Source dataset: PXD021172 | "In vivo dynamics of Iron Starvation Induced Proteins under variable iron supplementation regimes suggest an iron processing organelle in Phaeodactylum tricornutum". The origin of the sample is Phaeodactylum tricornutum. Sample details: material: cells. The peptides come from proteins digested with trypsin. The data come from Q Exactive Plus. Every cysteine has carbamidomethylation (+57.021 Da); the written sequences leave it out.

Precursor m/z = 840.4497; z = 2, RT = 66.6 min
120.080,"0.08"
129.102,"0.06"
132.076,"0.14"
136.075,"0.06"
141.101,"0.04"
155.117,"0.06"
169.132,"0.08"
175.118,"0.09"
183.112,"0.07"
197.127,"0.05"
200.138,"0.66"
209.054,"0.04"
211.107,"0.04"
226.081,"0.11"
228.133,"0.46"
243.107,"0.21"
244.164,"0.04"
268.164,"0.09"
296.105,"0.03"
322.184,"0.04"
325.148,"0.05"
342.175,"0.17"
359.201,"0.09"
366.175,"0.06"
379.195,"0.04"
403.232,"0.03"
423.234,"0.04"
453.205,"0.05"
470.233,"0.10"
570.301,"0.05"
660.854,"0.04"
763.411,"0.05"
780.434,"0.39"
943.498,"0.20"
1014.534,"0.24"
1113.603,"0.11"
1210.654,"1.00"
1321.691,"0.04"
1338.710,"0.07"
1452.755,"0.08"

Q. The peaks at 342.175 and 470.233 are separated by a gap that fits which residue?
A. The gap equals 128.058 and corresponds to glutamine (Q), which has a residue mass of 128.059.

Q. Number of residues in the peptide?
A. 14 amino acid residues.

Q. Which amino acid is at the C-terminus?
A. Arginine (R)

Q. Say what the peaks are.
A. y10 (1210.654), a2 (200.138), b2 (228.133), y6 (780.434), y8 (1014.534), NQ internal (243.107), y7 (943.498), b3 (342.175), y9 (1113.603), b4 (470.233), y1 (175.118), PVA internal (268.164), y12 (1452.755), F immonium (120.080), PV-CO internal (169.132), y11 (1338.710), Y immonium (136.075), b4-NH3 (453.205), PV internal (197.127), y4 (570.301), b3-NH3 (325.148), y6-NH3 (763.411), b2-NH3 (211.107), y11-NH3 (1321.691), y11-H2O(2+) (660.854), y3 (423.234), y2 (322.184)

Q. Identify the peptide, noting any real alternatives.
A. NINQPVAYPIFTFR (confidence 99%)

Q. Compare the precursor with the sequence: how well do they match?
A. Theoretical m/z 840.4488; mass error +1.0 ppm.

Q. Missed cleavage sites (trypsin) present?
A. The peptide contains none.

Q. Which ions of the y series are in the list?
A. y1, y2, y3, y4, y6, y7, y8, y9, y10, y11 and y12.